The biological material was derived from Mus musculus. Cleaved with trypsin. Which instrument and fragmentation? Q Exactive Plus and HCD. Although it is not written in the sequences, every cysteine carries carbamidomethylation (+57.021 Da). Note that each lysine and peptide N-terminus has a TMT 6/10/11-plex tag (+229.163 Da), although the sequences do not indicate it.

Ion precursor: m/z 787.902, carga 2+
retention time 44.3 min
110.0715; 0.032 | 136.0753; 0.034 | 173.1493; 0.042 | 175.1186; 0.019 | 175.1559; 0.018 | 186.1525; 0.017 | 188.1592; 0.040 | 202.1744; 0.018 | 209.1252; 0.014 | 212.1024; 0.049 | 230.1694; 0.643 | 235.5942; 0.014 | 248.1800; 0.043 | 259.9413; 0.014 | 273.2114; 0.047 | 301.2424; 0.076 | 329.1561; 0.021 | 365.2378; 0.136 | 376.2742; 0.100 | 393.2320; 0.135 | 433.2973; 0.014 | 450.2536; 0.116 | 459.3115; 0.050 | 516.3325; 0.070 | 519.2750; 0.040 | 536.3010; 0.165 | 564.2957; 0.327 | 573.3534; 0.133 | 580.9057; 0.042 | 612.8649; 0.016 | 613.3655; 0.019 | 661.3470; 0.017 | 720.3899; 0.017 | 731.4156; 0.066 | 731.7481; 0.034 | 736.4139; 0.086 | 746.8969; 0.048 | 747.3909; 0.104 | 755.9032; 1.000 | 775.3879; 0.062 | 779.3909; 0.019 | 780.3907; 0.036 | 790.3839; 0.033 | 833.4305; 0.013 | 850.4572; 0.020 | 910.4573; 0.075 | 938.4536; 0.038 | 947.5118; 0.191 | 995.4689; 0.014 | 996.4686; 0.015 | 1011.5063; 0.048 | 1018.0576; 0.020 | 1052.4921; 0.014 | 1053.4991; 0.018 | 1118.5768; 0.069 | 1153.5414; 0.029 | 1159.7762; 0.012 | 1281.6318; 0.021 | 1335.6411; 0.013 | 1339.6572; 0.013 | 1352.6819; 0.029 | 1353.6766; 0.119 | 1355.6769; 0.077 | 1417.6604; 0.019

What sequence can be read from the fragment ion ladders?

The precursor sits at m/z 787.902 with charge 2+, so the neutral mass is 1573.789 Da.

b series from the N-terminal end, starting value H+ (1.007):
b1 393.2320: +392.2247 = Y with the terminal +229.16
b2 450.2536: +57.0216 = G
b3 564.2957: +114.0421 = N
b4 661.3470: +97.0513 = P
b5 775.3879: +114.0409 = N
b6 938.4536: +163.0657 = Y
b7 995.4689: +57.0153 = G
b8 1052.4921: +57.0232 = G
From the end of the b ladder to the whole peptide (MH+, less water): 504.29 = maybe K(+229.16) + M(+15.99); order not shown

From these steps alone: YGNPNYGG<504.29>.

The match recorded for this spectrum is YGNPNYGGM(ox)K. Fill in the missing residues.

The gap of 504.29 is M(ox)K(tmt), calculated 504.293.
Total: 1573.796 Da calculated, 1573.789 Da from the precursor.

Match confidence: confident
Marked peaks: 136.08 is immonium Y, 230.17 is whole tag, 365.24 is a1, 376.27 is y1, 393.23 is b1, 450.25 is b2, 459.31 is y2-CH4SO, 516.33 is y3-CH4SO, 536.30 is a3, 564.30 is b3, 573.35 is y4-CH4SO, 661.35 is b4, 736.41 is y5-CH4SO, 747.39 is a5, 755.90 is parent-CH4SO^2, 775.39 is b5, 779.39 is parent-NH3^2, 850.46 is y6-CH4SO, 910.46 is a6, 938.45 is b6, 947.51 is y7-CH4SO, 995.47 is b7, 996.47 is b7+i, 1011.51 is y7, 1052.49 is b8, 1053.50 is b8+i, 1118.58 is y9-CH4SO